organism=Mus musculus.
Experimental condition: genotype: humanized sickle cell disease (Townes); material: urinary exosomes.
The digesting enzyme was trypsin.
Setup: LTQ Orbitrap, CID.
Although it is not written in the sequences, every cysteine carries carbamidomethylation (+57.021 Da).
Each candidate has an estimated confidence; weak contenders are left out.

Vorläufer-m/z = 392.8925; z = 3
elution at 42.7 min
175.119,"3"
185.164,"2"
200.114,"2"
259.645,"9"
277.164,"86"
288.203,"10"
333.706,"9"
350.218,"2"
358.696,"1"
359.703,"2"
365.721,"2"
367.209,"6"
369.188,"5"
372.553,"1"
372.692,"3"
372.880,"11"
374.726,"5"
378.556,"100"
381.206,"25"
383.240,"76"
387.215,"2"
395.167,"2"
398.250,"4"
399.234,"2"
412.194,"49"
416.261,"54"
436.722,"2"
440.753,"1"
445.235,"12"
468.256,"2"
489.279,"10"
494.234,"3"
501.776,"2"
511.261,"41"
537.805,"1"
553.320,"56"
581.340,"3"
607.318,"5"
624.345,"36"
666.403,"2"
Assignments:
175.119 → y1+
200.114 → b1+
277.164 → y4++
288.203 → y2+
333.706 → y5++
350.218 → internal VLH
372.692 → b6-NH3++
374.726 → y6-NH3++
381.206 → b6++
383.240 → y6++
387.215 → precursor-NH3+++
395.167 → b3-NH3+
398.250 → y3-H2O+
399.234 → y3-NH3+
412.194 → b3+
416.261 → y3+
436.722 → b7-NH3++
440.753 → y7++
445.235 → b7++
489.279 → y8++
494.234 → b4-NH3+
501.776 → b8++
511.261 → b4+
553.320 → y4+
607.318 → b5-NH3+
624.345 → b5+
666.403 → y5+
Match: (+43.01)-RPDVLHQLR - likely, 80%